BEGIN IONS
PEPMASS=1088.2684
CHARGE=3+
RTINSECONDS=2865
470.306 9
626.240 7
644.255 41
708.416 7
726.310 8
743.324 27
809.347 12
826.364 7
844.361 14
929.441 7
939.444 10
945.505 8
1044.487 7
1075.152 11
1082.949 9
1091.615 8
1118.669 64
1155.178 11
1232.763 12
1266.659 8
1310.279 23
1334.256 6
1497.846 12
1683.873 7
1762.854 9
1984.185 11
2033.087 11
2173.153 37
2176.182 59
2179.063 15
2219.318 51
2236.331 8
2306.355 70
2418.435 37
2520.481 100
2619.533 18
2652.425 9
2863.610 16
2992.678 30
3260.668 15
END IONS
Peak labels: 470.31 is y4, 626.24 is b6-H2O, 644.26 is b6, 708.42 is y6, 743.32 is b7, 826.36 is b8-H2O, 844.36 is b8, 939.44 is b9-H2O, 1044.49 is b10, 1118.67 is y10, 1310.28 is y24++, 2219.32 is y20, 2306.36 is y21, 2520.48 is y23, 2619.53 is y24, 2863.61 is y26, 2992.68 is y27
Candidates, best first: {"[+57.0215]-GGVEDEVTLSAYITIALLEIPLTVTHPVVR": "10%", "GGVE[+57.0215]DEVTLSAYITIALLEIPLTVTHPVVR": "10%", "GGVEDE[+57.0215]VTLSAYITIALLEIPLTVTHPVVR": "5%", "GGVED[+57.0215]EVTLSAYITIALLEIPLTVTHPVVR": "5%"}
The peaks do not settle the modification site.

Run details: The sample was sourced from Homo sapiens. Digestion enzyme: trypsin. The data come from maXis.